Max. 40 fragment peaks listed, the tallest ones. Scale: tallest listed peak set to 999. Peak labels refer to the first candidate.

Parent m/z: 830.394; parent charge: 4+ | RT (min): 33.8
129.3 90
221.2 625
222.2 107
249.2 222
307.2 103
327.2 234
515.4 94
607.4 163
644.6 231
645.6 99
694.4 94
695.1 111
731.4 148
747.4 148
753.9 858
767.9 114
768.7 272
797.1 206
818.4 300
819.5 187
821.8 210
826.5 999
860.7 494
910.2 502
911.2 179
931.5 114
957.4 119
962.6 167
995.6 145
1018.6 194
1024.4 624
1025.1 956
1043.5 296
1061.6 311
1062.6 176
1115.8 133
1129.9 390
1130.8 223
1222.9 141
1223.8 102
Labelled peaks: 307.2 -> y3; 515.4 -> y5; 731.4 -> y7; 818.4 -> y8; 931.5 -> y9; 767.9 -> y15++; 860.7 -> y17++; 910.2 -> y18++; 607.4 -> y18+++; 1129.9 -> y22++; 1222.9 -> y24++; 995.6 -> y29+++; 249.2 -> b2; 962.6 -> b9; 1061.6 -> b10; 694.4 -> b13++; 797.1 -> b23+++; 129.3 -> y1-H2O; 221.2 -> a2; 1024.4 -> y20++ or y30+++; 819.5 -> y8 iso1; 1062.6 -> b10 iso1
Possible peptides: {"TFSDSTHVSVPNDIVGKGDKTSDLSSEAHCGK": "99%"}
Modifications: none
Cleavages seen: 14 of 31
Residues whose order the peaks leave open: T1-F2, D4-V8, P11-D13, G16-K17, G18-D23, S26-E27, A28-H29, C30-K32

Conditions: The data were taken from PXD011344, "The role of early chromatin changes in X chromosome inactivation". Taxon: Mus musculus. Conditions of this sample: strain: TX1072 female embryonic stem cell line or derived clone; material: embryonic stem cell nuclear extract; extract: anti-FLAG immunoprecipitation, on-bead digest. For digestion, trypsin was used. These are HCD spectra acquired on Orbitrap Fusion. The fragment scans are low resolution (about ±0.5 m/z).